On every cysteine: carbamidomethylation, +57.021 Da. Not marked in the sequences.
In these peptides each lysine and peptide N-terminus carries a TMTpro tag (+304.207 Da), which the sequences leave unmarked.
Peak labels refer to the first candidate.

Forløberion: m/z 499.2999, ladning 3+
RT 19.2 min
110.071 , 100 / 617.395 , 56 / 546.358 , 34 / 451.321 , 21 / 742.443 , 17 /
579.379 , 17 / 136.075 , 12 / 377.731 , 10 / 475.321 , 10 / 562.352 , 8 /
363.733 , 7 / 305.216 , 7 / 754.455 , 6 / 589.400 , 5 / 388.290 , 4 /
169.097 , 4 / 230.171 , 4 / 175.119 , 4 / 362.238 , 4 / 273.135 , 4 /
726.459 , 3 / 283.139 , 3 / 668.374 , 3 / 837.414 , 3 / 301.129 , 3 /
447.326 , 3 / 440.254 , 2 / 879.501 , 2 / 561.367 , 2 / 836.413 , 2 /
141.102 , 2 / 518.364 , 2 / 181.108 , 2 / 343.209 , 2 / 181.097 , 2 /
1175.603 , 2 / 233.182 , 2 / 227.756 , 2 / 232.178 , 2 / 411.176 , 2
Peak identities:
m/z 451.32: y(1)
m/z 579.38: y(2)
m/z 742.44: y(3)
m/z 879.50: y(4)
m/z 440.25: y(4)++
m/z 362.24: b(1)
m/z 475.32: b(2)
m/z 546.36: b(3)
m/z 617.40: b(4)
m/z 754.46: b(5)
m/z 377.73: b(5)++
m/z 561.37: y(2)-H2O
m/z 562.35: y(2)-NH3
m/z 447.33: a(2)
m/z 518.36: a(3)
m/z 589.40: a(4)
m/z 726.46: a(5)
m/z 273.14: internal-HY-CO
m/z 301.13: internal-HY
m/z 110.07: immonium H
m/z 136.08: immonium Y
m/z 305.22: whole tag
Leading candidate: GLAAHYQK
Estimated probability: 99%
Modified residues: only the fixed ones
Chemical formula: C56[13C]14H112N14[15N]4O17
Theoretical neutral mass: 1494.8804 Da
Precursor mass error: -1.7 ppm
Explained intensity: 87%
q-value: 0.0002
From protein: Zinc finger protein 462 (ZNF462, Q96JM2)
Residues: 1711-1718
Taxon: Homo sapiens
Measured neutral mass: 1494.878 Da

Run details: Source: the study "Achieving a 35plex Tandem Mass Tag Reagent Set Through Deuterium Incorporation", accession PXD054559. The sample analysed here came from Homo sapiens. The proteins were cleaved with trypsin. The fragmentation method was HCD.